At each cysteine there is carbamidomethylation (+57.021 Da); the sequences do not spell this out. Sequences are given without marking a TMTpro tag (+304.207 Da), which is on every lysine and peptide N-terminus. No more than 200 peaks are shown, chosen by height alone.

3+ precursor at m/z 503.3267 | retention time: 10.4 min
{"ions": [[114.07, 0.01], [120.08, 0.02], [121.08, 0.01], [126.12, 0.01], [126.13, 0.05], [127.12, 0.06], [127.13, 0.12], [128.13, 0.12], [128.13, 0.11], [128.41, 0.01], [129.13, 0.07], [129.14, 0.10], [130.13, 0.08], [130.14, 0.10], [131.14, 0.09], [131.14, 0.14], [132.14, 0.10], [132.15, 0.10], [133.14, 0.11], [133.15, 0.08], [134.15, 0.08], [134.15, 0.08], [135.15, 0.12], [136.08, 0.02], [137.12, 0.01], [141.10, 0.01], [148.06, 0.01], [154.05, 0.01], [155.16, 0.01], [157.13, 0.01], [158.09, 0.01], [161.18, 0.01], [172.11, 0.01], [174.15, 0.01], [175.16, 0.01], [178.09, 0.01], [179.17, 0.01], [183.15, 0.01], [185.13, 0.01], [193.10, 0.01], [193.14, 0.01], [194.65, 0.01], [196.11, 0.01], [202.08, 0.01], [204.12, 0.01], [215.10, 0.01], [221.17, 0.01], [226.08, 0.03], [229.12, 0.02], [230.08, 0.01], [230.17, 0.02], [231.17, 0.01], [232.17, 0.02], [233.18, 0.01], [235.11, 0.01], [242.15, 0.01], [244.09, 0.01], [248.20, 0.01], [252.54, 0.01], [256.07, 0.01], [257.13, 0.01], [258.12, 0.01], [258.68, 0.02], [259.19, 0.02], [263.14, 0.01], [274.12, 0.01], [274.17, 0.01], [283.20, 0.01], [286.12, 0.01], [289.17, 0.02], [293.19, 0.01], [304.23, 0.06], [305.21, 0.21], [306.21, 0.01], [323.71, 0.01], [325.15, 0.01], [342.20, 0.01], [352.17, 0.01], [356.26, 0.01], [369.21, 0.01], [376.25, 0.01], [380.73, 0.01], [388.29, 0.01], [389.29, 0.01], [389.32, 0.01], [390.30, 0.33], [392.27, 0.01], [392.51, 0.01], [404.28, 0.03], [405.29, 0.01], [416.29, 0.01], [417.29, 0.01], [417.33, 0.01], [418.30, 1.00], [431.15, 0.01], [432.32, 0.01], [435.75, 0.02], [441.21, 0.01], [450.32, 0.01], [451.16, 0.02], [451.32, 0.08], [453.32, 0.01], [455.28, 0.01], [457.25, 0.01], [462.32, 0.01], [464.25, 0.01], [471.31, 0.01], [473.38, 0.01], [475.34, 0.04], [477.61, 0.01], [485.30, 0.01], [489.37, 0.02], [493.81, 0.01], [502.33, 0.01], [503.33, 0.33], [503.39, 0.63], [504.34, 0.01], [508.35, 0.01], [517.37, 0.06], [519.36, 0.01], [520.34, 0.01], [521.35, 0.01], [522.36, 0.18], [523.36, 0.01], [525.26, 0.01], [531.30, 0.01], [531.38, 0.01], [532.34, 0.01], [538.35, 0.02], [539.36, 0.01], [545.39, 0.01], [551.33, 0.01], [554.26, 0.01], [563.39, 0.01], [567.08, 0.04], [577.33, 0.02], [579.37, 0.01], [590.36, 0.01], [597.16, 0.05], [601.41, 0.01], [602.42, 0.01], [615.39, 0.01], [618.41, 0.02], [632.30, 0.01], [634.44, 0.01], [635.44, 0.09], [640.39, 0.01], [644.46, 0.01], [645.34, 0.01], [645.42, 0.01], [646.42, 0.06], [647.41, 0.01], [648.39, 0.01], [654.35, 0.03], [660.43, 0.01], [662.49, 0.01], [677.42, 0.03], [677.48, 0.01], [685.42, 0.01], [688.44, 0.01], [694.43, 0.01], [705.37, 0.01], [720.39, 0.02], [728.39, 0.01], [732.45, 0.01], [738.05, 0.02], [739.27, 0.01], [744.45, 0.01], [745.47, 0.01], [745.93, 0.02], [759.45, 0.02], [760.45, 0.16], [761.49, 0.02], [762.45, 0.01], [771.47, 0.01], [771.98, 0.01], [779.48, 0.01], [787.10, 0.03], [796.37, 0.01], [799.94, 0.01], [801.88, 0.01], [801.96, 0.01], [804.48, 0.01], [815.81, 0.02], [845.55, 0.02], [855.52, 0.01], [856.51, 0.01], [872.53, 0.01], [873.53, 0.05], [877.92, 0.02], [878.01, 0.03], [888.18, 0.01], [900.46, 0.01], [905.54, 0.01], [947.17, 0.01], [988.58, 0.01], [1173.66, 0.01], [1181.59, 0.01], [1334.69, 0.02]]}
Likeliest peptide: LVENILAK - very strong
Modified residues: only the fixed ones; Elemental formula: C57[13C]14H124N12[15N]4O18; Theoretical neutral mass: 1506.9631 Da; Matched intensity: 68%; Backbone bonds with an ion: 7 of 7; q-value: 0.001; Observed mass: 1506.958 Da; Residues the ladder does not order: none
Labelled peaks:
y1	451.32
y2	522.36
y3	635.44
b1	418.30
b2	517.37
b3	646.42
b4	760.45
b5	873.53
y2-H2O	504.34
y5-NH3	845.55
b5-H2O	855.52
b5-NH3	856.51
a1	390.30
a2	489.37
a3	618.41
precursor+++	503.33
int LA-CO	157.13
int LA	185.13
int EN-H2O	226.08
int VE	229.12
int EN	244.09
tag ion	305.21
reporter ion	126.12
reporter ion	126.13
reporter ion	127.12
reporter ion	127.13
reporter ion	128.13
reporter ion	128.13
reporter ion	129.13
reporter ion	129.14
reporter ion	130.13
reporter ion	130.14
reporter ion	131.14
reporter ion	131.14
reporter ion	132.14
reporter ion	132.15
reporter ion	133.14
reporter ion	133.15
reporter ion	134.15
reporter ion	134.15
reporter ion	135.15
tag ion 13C	306.21

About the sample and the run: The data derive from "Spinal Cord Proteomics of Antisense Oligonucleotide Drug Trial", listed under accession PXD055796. Species: Homo sapiens. Digestion: trypsin. Tandem mass spectra were obtained on Orbitrap Astral by means of HCD fragmentation.